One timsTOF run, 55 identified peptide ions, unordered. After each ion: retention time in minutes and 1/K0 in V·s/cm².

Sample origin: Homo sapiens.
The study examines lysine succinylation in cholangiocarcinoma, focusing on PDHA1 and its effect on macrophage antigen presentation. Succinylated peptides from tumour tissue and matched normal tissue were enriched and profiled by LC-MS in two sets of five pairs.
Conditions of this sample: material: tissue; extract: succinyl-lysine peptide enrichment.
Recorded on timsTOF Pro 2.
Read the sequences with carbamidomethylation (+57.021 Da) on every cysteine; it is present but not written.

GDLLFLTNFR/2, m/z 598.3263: 54.5 min, 1/K0 0.944
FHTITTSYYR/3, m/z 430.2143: 20.3 min, 1/K0 0.755
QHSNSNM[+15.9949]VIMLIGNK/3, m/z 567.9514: 30.4 min, 1/K0 0.857
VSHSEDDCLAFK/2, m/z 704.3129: 17.0 min, 1/K0 0.979
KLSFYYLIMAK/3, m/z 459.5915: 49.5 min, 1/K0 0.783
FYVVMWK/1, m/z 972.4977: 46.5 min, 1/K0 1.102
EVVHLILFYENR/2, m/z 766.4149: 48.0 min, 1/K0 1.038
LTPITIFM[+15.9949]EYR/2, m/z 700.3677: 52.4 min, 1/K0 1.001
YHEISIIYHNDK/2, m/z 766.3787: 19.9 min, 1/K0 1.095
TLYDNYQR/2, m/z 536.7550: 15.4 min, 1/K0 0.884
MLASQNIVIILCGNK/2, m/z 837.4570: 52.1 min, 1/K0 1.088
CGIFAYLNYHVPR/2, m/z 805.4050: 47.5 min, 1/K0 1.131
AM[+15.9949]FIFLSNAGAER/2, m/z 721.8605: 44.4 min, 1/K0 1.004
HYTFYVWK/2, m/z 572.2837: 34.4 min, 1/K0 0.919
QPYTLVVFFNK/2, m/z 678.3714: 52.8 min, 1/K0 0.971
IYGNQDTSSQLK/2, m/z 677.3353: 12.8 min, 1/K0 0.963
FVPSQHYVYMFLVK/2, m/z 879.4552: 49.6 min, 1/K0 1.159
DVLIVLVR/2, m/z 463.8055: 49.4 min, 1/K0 0.841
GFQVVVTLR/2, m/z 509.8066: 41.2 min, 1/K0 0.870
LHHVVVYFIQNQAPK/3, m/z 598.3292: 28.6 min, 1/K0 0.847
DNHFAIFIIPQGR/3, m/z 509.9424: 50.7 min, 1/K0 0.791
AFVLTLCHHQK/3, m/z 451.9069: 21.7 min, 1/K0 0.760
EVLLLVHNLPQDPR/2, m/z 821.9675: 41.0 min, 1/K0 1.118
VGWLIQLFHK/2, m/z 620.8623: 53.4 min, 1/K0 0.950
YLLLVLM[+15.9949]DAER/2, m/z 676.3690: 52.0 min, 1/K0 1.006
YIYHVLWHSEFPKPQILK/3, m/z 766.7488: 41.6 min, 1/K0 1.038
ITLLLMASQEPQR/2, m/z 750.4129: 47.9 min, 1/K0 1.032
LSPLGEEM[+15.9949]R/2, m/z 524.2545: 17.4 min, 1/K0 0.849
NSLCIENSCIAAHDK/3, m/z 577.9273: 20.7 min, 1/K0 0.855
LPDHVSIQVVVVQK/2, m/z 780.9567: 36.7 min, 1/K0 1.053
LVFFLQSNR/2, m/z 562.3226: 46.6 min, 1/K0 0.913
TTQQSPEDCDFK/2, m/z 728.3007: 11.8 min, 1/K0 0.969
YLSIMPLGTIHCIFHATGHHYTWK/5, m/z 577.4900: 47.9 min, 1/K0 0.890
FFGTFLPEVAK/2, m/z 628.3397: 52.2 min, 1/K0 0.948
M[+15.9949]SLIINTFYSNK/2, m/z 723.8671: 42.8 min, 1/K0 1.014
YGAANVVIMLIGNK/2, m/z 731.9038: 56.5 min, 1/K0 0.992
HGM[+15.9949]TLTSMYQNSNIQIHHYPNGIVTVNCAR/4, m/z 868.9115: 34.3 min, 1/K0 1.026
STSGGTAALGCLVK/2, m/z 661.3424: 30.1 min, 1/K0 0.966
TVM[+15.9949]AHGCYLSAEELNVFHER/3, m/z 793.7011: 36.9 min, 1/K0 1.054
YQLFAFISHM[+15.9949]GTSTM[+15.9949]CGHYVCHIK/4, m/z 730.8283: 37.6 min, 1/K0 0.960
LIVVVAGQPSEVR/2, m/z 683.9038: 35.3 min, 1/K0 0.996
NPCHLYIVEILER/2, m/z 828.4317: 49.6 min, 1/K0 1.080
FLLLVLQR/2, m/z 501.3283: 53.8 min, 1/K0 0.892
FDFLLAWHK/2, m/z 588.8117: 51.4 min, 1/K0 0.943
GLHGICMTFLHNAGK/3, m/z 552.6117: 32.9 min, 1/K0 0.869
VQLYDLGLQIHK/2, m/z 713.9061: 41.1 min, 1/K0 1.042
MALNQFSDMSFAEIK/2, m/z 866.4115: 52.2 min, 1/K0 1.117
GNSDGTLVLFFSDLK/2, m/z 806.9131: 58.6 min, 1/K0 1.084
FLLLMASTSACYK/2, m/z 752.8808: 50.5 min, 1/K0 1.053
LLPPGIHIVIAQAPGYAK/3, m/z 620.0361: 47.3 min, 1/K0 0.866
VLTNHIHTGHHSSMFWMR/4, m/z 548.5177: 21.9 min, 1/K0 0.861
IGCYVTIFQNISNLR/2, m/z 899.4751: 55.4 min, 1/K0 1.135
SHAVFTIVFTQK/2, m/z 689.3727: 39.2 min, 1/K0 0.992
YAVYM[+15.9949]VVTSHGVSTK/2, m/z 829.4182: 26.2 min, 1/K0 1.118
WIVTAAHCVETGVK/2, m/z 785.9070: 28.3 min, 1/K0 1.135